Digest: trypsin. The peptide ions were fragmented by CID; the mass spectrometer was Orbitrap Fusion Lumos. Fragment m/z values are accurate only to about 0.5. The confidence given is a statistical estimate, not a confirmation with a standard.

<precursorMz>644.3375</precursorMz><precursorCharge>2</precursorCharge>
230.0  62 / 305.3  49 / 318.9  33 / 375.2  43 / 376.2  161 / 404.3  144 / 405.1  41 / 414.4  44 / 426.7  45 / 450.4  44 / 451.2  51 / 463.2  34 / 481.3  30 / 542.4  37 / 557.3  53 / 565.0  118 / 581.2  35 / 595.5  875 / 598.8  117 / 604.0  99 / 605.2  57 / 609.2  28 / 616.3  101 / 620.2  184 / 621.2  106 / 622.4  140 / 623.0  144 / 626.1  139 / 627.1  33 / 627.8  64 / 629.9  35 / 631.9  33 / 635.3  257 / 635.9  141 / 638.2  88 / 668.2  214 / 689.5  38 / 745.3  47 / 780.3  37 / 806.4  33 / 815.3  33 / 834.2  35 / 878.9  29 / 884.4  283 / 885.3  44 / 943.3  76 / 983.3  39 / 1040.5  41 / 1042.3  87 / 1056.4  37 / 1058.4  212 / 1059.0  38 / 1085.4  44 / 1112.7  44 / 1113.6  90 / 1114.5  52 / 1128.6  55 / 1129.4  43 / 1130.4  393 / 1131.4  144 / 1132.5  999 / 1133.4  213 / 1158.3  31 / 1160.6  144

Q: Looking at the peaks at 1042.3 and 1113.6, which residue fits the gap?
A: The gap is 71.3, which matches alanine (A), residue mass 71.0.

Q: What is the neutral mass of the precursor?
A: 1286.660 Da. Working: subtract the proton mass 1.00728 from the m/z, then multiply by 2.

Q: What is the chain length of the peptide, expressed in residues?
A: Peptide length = 8 residues.

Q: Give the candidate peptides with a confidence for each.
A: [TMTpro]-VSEC[Carbamidomethyl]YVAR (prob. 95%)

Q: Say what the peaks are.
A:
  668.2 y5
  884.4 y7
  404.3 b1
  620.2 b3
  943.3 b5
  1042.3 b6
  1113.6 b7
  376.2 a1
  463.2 a2
  635.3 precursor-H2O++
  885.3 y7 iso1
  1114.5 b7 iso1

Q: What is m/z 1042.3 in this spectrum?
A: m/z 1042.3 represents b6, namely the first 6 residues (VSECYV), charge 1+.

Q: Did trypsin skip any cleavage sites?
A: Zero missed sites.

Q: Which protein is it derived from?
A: Titin (TTN, Q8WZ42), residues 23356 to 23363.